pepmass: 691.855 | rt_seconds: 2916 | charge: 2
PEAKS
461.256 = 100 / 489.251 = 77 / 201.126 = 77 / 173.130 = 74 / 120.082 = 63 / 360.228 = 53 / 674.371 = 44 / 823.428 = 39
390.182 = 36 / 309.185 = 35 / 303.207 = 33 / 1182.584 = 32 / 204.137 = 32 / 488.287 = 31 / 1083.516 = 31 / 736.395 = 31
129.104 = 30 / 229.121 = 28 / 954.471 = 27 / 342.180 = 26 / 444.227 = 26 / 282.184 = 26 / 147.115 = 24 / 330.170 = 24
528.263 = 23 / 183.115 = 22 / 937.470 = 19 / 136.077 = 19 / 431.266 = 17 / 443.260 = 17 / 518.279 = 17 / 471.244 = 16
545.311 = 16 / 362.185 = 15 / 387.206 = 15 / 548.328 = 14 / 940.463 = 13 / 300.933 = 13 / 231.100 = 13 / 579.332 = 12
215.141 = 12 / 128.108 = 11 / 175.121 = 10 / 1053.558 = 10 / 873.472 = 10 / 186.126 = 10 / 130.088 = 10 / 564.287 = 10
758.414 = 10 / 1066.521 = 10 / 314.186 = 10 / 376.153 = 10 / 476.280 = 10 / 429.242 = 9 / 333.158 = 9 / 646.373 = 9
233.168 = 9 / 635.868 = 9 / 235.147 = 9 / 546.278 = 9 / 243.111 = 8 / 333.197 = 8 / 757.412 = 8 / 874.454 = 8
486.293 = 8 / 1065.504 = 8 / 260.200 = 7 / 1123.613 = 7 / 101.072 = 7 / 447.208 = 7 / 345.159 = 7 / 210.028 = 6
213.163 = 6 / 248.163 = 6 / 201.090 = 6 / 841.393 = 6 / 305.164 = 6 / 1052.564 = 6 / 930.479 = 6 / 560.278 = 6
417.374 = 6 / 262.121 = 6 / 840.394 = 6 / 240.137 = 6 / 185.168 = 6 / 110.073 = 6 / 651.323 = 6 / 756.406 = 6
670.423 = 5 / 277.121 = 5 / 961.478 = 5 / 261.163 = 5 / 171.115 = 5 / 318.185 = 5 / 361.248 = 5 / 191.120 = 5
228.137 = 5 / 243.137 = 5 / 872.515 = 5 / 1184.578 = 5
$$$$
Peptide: VTVEMSPYDLTK (confidence 99%)
Molecular formula: C61H99N13O21S
Monoisotopic mass: 1381.6799 Da
Bonds covered: 9 of 11
Species: Leuconostoc gelidum
Stretches of unproven order: V1-T2, P7-Y8
Assignments:
mz,ion
147.12,y1 +K
248.16,y2 +T
361.25,y3 +L
476.28,y4 +D
736.40,y6 +PY
823.43,y7 +S
954.47,y8 +M
1083.52,y9 +E
1182.58,y10 +V
201.13,b2 +VT
429.24,b4 +VE
560.28,b5 +M
129.10,y1-H2O
130.09,y1-NH3
1065.50,y9-H2O
183.12,b2-H2O
282.18,b3-H2O
173.13,a2
330.17,int(TVE)
376.15,int(PYD)
136.08,imm Y

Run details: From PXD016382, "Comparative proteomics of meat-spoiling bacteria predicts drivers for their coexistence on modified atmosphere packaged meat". Experimental condition: material: bacterial cells; medium: meat simulation medium; time: exponential growth phase. The proteins underwent trypsin digestion. Mass spectrometer Q Exactive HF-X, fragmentation HCD.